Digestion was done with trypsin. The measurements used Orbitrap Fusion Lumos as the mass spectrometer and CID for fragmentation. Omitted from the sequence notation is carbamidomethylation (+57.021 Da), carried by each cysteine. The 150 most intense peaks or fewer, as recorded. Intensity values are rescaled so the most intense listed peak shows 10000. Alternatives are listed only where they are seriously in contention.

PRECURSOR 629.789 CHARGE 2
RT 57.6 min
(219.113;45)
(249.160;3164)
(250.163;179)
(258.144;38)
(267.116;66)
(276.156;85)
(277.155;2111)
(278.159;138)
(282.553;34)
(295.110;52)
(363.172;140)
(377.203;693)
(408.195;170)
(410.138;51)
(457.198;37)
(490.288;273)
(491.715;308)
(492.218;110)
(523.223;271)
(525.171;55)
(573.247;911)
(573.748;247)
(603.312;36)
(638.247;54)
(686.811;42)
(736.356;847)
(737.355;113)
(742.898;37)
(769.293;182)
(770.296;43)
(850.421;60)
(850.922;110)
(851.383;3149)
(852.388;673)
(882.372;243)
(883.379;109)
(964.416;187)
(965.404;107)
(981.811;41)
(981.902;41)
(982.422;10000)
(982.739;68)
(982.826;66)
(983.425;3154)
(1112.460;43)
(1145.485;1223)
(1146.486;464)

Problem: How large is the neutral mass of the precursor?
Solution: 1257.563 Da; that is (m/z − 1.00728) times 2.

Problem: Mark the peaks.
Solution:
- a2, 249.160
- a2 isotope, 250.163
- y2-H2O, 258.144
- int. YM-CO, 267.116
- y2, 276.156
- b2, 277.155
- b2 isotope, 278.159
- int. YM, 295.110
- y3, 377.203
- b3, 408.195
- int. YMD, 410.138
- y4, 490.288
- y8^2+, 491.715
- y8^2+ isotope, 492.218
- b4, 523.223
- y9^2+, 573.247
- y9^2+ isotope, 573.748
- y5-H2O, 603.312
- b5, 638.247
- y6, 736.356
- y6 isotope, 737.355
- b6, 769.293
- b6 isotope, 770.296
- y7, 851.383
- y7 isotope, 852.388
- b7, 882.372
- b7 isotope, 883.379
- y8-H2O, 964.416
- b8-H2O, 965.404
- y8, 982.422
- y8 isotope, 983.425
- b9, 1112.460
- y9, 1145.485
- y9 isotope, 1146.486

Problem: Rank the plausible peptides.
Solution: IYMDDMLTEK - 99%

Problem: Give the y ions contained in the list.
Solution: y2, y3, y4, y6, y7, y8 and y9.

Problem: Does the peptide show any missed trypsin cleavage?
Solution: None were missed.

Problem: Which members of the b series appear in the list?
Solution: b2, b3, b4, b5, b6, b7 and b9.

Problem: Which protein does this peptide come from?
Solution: Merozoite surface protein MSA180 (PF3D7_1014100, Q8IJQ4), residues 1278 to 1287.